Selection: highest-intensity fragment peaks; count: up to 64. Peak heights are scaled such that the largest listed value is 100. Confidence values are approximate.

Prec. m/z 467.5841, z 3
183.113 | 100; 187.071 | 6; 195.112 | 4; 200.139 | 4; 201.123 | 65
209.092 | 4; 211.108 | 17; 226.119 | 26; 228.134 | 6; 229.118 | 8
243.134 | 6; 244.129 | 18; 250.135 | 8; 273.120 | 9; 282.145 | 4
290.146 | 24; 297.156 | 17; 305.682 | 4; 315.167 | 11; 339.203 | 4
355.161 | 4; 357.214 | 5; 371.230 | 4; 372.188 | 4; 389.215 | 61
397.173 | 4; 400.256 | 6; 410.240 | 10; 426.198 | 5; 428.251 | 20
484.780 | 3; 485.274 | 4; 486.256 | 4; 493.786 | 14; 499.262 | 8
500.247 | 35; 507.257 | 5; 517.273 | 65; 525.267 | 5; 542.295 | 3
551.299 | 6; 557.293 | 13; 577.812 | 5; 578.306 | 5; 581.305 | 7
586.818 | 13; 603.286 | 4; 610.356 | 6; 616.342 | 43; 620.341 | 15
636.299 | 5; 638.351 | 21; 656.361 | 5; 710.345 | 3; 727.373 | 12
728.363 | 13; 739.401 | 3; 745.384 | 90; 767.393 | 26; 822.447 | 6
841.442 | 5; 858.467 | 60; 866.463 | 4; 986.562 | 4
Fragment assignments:
* 187.071 = internal-AD
* 195.112 = y3++
* 200.139 = internal-VQ-CO
* 201.123 = a2
* 211.108 = b2-H2O
* 228.134 = internal-VQ
* 229.118 = b2
* 243.134 = internal-IE
* 244.129 = internal-DK
* 250.135 = y4-H2O++
* 273.120 = y2-NH3
* 282.145 = b3-H2O
* 290.146 = y2
* 315.167 = internal-ADK
* 357.214 = internal-DKI
* 371.230 = internal-KIE
* 372.188 = y3-NH3
* 389.215 = y3
* 397.173 = b4-H2O
* 428.251 = internal-ADKI
* 484.780 = y8-H2O++
* 485.274 = y8-NH3++
* 486.256 = internal-DKIE
* 493.786 = y8++
* 499.262 = y4-H2O
* 500.247 = y4-NH3
* 517.273 = y4
* 525.267 = b5-H2O
* 542.295 = y9-H2O++
* 551.299 = y9++
* 577.812 = y10-H2O++
* 578.306 = y10-NH3++
* 586.818 = y10++
* 616.342 = y5
* 638.351 = b6-H2O
* 656.361 = b6
* 727.373 = y6-H2O
* 728.363 = y6-NH3
* 745.384 = y6
* 767.393 = b7-H2O
* 841.442 = y7-NH3
* 858.467 = y7
* 866.463 = b8-H2O
* 986.562 = y8
Likeliest peptide: EVADKIEVQVDR
Match probability: 99%
Formula: C59H101N17O22
Mass error: -0.2 ppm
Explained intensity: 75%
Cleavages seen: 9 of 11
From protein: Glutamine synthetase (glnA, Q8KCK4)
Location: 688-699

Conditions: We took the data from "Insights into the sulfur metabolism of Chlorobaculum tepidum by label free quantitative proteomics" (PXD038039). The sample was obtained from Chlorobaculum tepidum TLS. The sample: material: extracellular sulfur globules; time: 20 hours post incubation. Digestion of the proteins employed trypsin. Precursors were fragmented using HCD.